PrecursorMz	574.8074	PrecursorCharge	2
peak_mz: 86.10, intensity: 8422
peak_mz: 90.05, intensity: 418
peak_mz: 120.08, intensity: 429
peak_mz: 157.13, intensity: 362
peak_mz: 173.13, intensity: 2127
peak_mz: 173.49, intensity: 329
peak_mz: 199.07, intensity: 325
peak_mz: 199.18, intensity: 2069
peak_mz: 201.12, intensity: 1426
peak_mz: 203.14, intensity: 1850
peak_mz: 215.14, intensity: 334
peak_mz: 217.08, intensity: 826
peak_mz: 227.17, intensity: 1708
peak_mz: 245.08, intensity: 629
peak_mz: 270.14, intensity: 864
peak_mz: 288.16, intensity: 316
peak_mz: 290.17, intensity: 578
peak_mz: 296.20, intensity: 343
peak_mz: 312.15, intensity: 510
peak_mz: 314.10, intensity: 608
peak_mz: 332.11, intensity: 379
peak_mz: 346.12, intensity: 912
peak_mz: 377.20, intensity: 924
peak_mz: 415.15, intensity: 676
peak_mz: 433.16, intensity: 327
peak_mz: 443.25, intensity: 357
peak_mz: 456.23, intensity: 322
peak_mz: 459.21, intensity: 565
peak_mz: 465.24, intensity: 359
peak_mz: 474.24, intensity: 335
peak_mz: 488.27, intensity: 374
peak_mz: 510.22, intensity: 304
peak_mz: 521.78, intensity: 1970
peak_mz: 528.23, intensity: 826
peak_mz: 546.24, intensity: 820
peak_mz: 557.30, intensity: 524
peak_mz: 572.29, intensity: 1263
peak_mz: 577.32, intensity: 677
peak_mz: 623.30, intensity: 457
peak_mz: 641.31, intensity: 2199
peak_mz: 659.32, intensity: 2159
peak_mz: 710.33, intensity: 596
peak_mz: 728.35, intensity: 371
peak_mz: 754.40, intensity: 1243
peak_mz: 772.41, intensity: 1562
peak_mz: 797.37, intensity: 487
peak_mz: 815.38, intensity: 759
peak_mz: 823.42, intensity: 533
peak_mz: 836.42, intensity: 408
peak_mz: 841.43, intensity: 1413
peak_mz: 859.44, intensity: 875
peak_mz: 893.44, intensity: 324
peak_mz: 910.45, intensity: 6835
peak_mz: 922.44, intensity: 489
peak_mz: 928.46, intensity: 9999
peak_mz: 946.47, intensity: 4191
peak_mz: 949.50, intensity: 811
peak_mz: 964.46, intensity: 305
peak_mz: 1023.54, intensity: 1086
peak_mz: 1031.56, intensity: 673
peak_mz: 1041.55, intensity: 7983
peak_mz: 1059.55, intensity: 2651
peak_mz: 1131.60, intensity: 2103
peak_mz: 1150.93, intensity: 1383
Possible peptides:
  ILTDESLSSLA | very strong
PTMs: none | Chemical formula: C49H85N11O20 | Calculated mass: 1147.5972 Da | Bond coverage: 8 of 10 | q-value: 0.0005 | From protein: ATP synthase F(0) complex subunit C2, mitochondrial (ATP5MC2, Q06055) | Location: 35-45 | Organism: Homo sapiens | Order not shown by the fragments: T3-D4
Peak annotations: {"86.10": "imm. L/I", "90.05": "y1", "173.13": "int. SL-CO", "199.07": "int. TD-H2O", "199.18": "a2", "201.12": "int. SL", "203.14": "y2", "215.14": "int. LT", "217.08": "int. TD", "227.17": "b2", "245.08": "int. DE", "270.14": "int. SLS-H2O", "288.16": "int. SLS", "290.17": "y3", "314.10": "int. DES-H2O", "332.11": "int. DES", "346.12": "int. TDE", "377.20": "y4", "433.16": "int. TDES", "443.25": "b4", "459.21": "int. LTDE", "572.29": "b5", "577.32": "y6", "641.31": "b6-H2O", "659.32": "b6", "754.40": "b7-H2O", "772.41": "b7", "841.43": "b8-H2O", "859.44": "b8", "922.44": "y9", "928.46": "b9-H2O", "946.47": "b9", "1031.56": "a10", "1041.55": "b10-H2O", "1059.55": "b10"}

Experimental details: Sample origin: Homo sapiens. Conditions of this sample: run type: fraction series; strain: SK-N-MC expressing HLA-A*02:01; material: cells; health: Ewing sarcoma; treatment: untreated; extract: HLA class I peptides (bb7.2 immunoprecipitation); fraction: 2. Digestion: none; peptides measured without protease treatment. The instrument was Orbitrap Fusion.